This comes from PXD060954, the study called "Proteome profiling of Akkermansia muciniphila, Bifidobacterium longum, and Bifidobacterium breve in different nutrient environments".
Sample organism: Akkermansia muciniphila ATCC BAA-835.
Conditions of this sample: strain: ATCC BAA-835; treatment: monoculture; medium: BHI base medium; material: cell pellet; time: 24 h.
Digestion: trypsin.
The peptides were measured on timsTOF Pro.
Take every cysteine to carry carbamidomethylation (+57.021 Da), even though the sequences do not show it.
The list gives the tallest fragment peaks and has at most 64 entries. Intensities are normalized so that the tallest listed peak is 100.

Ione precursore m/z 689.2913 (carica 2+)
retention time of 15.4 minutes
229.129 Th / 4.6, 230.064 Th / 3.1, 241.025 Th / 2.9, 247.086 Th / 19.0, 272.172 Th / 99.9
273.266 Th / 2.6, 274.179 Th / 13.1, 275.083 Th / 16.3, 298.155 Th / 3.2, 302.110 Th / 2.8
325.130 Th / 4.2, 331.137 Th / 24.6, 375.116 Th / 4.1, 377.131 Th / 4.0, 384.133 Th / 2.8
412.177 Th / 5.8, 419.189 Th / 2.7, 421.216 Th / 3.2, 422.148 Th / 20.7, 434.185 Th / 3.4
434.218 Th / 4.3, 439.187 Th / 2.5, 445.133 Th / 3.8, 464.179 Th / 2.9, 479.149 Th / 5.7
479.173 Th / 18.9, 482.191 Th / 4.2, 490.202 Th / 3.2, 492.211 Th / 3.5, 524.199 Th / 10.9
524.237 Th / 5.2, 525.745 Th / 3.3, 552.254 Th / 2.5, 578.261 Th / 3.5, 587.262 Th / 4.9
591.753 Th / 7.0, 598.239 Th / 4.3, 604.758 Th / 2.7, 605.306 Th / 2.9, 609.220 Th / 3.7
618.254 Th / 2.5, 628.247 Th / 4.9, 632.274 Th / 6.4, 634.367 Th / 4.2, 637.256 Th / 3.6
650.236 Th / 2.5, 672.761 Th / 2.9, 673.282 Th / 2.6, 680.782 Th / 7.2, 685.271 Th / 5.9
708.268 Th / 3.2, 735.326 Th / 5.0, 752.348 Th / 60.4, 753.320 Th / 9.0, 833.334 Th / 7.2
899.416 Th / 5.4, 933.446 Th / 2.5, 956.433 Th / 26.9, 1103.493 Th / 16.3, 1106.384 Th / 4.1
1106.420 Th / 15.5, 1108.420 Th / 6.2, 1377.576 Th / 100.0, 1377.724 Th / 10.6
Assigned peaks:
ion	m/z
y2 +PR	272.17
y6	752.35
y7 +F	899.42
y8 +G	956.43
y9 +F	1103.49
y9++	552.25
y10++ +C	632.27
b2 +NC	275.08
b3 +F	422.15
b4 +G	479.17
b9	1106.42
y6-NH3	735.33
b5-NH3	609.22
a2	247.09
precursor-NH3++	680.78
precursor	1377.58
int. MHD	384.13
Rank 1: NCFGFPMHDPR (0.99)
Elemental formula: C60H84N18O16S2; Calculated monoisotopic mass: 1376.5754 Da; Precursor mass error: -5.3 ppm; Share of listed intensity explained: 65%; Bonds covered: 6 of 10; Source protein: beta-N-acetylhexosaminidase (Amuc_1924, B2UNM1); Location: 228-238